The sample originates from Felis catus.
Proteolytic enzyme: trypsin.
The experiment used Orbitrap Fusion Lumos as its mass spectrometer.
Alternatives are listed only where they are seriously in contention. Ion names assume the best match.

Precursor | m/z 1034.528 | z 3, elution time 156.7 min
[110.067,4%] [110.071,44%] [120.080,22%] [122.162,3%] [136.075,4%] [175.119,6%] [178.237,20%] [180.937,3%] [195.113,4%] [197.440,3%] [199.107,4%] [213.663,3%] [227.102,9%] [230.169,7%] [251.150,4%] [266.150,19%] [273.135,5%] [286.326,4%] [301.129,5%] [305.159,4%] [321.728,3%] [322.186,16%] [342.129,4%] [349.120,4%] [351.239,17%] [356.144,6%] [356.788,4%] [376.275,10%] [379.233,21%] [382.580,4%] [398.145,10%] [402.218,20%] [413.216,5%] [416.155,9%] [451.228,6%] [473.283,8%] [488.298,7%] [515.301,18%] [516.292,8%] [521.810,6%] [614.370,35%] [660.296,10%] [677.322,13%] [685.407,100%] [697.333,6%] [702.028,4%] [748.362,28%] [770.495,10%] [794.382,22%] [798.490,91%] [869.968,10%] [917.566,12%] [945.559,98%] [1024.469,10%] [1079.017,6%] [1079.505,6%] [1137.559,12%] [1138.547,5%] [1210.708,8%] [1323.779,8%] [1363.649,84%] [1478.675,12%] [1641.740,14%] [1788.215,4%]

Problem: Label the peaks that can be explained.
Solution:
mz,ion
175.119,y1 +R
322.186,y2 +F
451.228,y3 +E
677.322,y5 +PE
748.362,y6 +A
1024.469,y8 +FE
1137.559,y9 +I
1363.649,y11 +PE
1478.675,y12 +D
1641.740,y13 +Y
1079.017,y18 2+
402.218,b2 +(tmt)-GD
515.301,b3 +L
614.370,b4 +V
685.407,b5 +A
798.490,b6 +I
945.559,b7 +F
1210.708,b10 +PPA
1323.779,b11 +L
869.968,b14 2+ +HYD
305.159,y2-NH3
660.296,y5-NH3
770.495,a6
917.566,a7
195.113,internal PP
199.107,internal PE-CO
227.102,internal PE
251.150,internal LH
266.150,internal PPA
273.135,internal HY-CO
301.129,internal HY
342.129,internal DPE
356.144,internal PEE
379.233,internal PPAL
413.216,internal FPPA
416.155,internal HYD
516.292,internal PPALH
697.333,internal PALHYD
110.071,immonium H
120.080,immonium F
136.075,immonium Y
230.169,tag ion

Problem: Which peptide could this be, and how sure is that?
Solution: (tmt)-GDLVAIFPPALHYDPEIFEAPEEFR (firm)

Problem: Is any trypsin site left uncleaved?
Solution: Missed cleavages: none.